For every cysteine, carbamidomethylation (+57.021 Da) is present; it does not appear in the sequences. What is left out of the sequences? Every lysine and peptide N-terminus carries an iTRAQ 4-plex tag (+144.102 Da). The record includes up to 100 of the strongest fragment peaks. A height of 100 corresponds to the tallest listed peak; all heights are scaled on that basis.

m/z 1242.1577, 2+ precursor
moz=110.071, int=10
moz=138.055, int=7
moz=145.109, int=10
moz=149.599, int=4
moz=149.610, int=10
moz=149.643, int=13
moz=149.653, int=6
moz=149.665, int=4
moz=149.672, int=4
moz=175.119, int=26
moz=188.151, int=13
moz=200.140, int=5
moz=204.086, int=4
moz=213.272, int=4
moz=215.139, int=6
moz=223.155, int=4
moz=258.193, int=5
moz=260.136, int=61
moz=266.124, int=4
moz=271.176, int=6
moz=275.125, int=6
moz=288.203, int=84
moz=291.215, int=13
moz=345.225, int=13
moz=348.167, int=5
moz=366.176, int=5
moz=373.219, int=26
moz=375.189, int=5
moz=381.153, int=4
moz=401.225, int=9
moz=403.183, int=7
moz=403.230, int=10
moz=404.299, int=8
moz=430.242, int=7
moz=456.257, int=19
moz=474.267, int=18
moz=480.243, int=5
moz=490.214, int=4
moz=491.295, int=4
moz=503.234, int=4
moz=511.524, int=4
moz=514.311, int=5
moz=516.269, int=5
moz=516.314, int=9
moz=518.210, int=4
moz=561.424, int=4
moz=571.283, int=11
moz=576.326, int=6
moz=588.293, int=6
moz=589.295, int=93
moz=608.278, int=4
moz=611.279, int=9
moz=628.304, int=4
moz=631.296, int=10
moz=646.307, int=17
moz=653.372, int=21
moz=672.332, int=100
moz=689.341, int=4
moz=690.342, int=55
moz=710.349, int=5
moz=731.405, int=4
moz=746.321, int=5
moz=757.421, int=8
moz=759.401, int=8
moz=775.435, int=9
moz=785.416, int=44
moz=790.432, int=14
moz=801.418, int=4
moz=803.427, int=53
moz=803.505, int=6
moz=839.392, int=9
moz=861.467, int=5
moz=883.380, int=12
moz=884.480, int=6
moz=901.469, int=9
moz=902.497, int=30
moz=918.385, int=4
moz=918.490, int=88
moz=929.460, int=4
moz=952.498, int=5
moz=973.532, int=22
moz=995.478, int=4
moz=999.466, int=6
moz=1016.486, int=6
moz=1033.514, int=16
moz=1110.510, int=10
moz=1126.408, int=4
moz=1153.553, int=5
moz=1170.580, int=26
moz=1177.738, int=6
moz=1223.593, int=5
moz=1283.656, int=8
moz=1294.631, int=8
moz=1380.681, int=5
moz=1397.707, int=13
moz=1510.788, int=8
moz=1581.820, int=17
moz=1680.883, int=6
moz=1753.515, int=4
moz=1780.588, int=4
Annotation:
110.07: immonium H
145.11: intact tag
175.12: y1
215.14: int. IT
260.14: b1
266.12: int. GAH
271.18: y2-NH3
275.13: int. HH
288.20: y2
345.23: a2
366.18: int. IHD
373.22: b2
381.15: int. HDGA
403.18: int. GAHH
403.23: y3
456.26: b3-H2O
474.27: b3
503.23: int. HHLD
516.31: y4
571.28: b4-H2O
589.30: b4
653.37: y5
672.33: b5-H2O
690.34: b5
775.44: a6
785.42: b6-H2O
790.43: y6
803.43: b6
861.47: y7
884.48: b7-H2O
901.47: y8-NH3
902.50: b7
918.49: y8
973.53: b8
1016.49: y9-NH3
1033.51: y9
1153.55: y10-NH3
1170.58: y10
1283.66: y11
1380.68: y12-NH3
1397.71: y12
1510.79: y13
1581.82: y14
1680.88: y15
Sequences that fit:
1. DITDTLVAINIHDGAHHLDLR (99%)
Explained intensity: 74%
Bonds covered: 20 of 20
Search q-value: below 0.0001
Source protein: Lysosomal Pro-X carboxypeptidase (Prcp, Q7TMR0)
Observed mass: 2482.301 Da

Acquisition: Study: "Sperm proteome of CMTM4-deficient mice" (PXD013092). Sample species: Mus musculus. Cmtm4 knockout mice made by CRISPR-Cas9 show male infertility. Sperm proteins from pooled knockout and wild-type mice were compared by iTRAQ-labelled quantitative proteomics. Sample details: material: sperm; itraq mix: Cmtm4 knockout and wild type. Enzyme: trypsin. Instrument of acquisition: Q Exactive.